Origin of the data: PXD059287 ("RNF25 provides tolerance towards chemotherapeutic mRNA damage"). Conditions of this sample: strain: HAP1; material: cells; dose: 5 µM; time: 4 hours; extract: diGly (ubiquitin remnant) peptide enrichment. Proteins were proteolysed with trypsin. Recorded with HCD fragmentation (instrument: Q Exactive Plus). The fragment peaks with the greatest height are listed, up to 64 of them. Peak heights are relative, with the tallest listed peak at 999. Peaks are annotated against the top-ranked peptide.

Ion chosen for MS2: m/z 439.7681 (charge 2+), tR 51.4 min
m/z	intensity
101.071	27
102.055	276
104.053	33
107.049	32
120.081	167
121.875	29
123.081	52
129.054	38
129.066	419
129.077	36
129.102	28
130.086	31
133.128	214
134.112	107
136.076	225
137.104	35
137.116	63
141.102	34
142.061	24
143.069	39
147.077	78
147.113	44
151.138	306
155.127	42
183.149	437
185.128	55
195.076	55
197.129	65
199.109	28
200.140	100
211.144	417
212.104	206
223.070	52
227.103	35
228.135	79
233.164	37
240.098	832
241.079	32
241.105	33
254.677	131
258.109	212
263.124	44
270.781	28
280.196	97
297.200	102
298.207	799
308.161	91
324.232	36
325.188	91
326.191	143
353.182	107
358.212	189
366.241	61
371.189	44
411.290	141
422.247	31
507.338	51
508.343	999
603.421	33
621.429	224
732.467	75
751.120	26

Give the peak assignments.
m/z 101.07: Imm-Q
m/z 102.06: a1
m/z 120.08: Imm-F
m/z 133.13: y1-H2O
m/z 134.11: y1-NH3
m/z 151.14: y1
m/z 183.15: int LP-CO
m/z 211.14: int LP
m/z 240.10: b2-H2O
m/z 241.08: b2-NH3
m/z 254.68: y4^2
m/z 258.11: b2
m/z 280.20: y2-H2O
m/z 298.21: y2
m/z 353.18: b3-H2O
m/z 358.21: int PIF
m/z 371.19: b3
m/z 411.29: y3
m/z 508.34: y4
m/z 621.43: y5
m/z 732.47: y6-NH3

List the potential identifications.
EQLPIFK[Label:2H(4)]
Confidence: firm

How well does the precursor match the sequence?
Calc. m/z 439.7678, error +0.6 ppm.

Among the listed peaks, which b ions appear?
b2 and b3.

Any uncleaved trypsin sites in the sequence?
No, none.